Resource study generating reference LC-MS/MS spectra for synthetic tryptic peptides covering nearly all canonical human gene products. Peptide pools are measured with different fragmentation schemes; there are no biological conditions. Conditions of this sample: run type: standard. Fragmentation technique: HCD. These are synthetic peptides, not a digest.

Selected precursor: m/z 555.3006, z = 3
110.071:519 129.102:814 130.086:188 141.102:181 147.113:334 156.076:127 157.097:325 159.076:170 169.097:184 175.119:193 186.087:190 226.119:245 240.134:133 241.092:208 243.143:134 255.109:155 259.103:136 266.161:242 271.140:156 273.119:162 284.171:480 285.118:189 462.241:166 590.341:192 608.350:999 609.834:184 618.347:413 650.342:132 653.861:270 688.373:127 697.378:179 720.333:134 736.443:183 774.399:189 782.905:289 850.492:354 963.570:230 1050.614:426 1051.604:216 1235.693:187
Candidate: VGNSAGQSLNKPNIHK
Assignment confidence: firm
Chemical formula: C70H118N24O23; Calculated mass: 1662.8802 Da; Mass error: -0.1 ppm; Bond coverage: 12 of 15; Stretches of unproven order: G6-Q7, P12-I14
Peak identities: 147.113 y1 +K; 284.171 y2 +H; 608.350 y5 +PNI; 736.443 y6 +K; 850.492 y7 +N; 963.570 y8 +L; 1050.614 y9 +S; 1235.693 y11 +GQ; 618.347 y11²⁺; 653.861 y12²⁺ +A; 697.378 y13²⁺ +S; 782.905 y15²⁺ +GN; 157.097 b2 +VG; 271.140 b3 +N; 130.086 y1-NH3; 266.161 y2-H2O; 609.834 y11-NH3²⁺; 688.373 y13-H2O²⁺; 774.399 y15-NH3²⁺; 129.102 a2; 243.143 a3; 159.076 int. SA; 186.087 int. GQ; 241.092 int. GNS-H2O; 255.109 int. NSA-H2O; 259.103 int. GNS; 273.119 int. NSA; 462.241 int. PNIH; 110.071 immonium H